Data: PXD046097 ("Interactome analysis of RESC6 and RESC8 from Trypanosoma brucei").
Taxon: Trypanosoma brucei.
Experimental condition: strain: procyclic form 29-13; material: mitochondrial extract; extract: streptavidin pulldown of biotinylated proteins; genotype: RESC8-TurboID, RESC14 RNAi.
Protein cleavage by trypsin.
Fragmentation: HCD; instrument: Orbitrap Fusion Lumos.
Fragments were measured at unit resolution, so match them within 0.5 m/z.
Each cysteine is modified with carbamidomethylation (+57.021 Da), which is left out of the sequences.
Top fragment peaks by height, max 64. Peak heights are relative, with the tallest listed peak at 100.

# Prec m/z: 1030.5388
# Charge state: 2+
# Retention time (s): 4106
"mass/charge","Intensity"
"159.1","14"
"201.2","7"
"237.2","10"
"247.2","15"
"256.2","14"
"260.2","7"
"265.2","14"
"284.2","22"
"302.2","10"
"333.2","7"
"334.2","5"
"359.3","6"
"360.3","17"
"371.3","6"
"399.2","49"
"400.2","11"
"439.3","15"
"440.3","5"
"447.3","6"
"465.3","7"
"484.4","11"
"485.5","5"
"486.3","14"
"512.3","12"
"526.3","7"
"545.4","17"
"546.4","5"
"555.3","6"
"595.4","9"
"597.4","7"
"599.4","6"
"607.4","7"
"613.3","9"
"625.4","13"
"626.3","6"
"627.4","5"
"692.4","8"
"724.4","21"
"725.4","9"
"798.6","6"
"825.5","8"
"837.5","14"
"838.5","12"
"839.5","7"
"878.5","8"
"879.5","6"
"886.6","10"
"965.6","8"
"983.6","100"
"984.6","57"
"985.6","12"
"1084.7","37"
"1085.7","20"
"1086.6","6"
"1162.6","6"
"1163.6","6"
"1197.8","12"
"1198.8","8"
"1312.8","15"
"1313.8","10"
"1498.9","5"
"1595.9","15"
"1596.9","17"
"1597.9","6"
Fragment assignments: y2 +LK 260.2; y3 +V 359.3; y5 +SV 545.4; y8 +PED 886.6; y9 +P 983.6; y10 +T 1084.7; y11 +I 1197.8; y11^2+ 599.4; y12 +D 1312.8; y13 +W 1498.9; y14 +P 1595.9; y14^2+ 798.6; b2 +YT 265.2; b4 +LS 465.3; y9-18 965.6; b2-18 247.2; b3-18 360.3; b4-18 447.3; a2 237.2; imm(W) 159.1; y5 isotope 546.4; y9 isotope 984.6; y10 isotope 1085.7; y11 isotope 1198.8; y12 isotope 1313.8; y14 isotope 1596.9
Candidates:
1) YTLSPWDITPPEDSVVLK - 0.99
Modifications: none | Formula: C96H146N20O30 | Mass error: +5.7 ppm | Bonds covered: 11 of 17 | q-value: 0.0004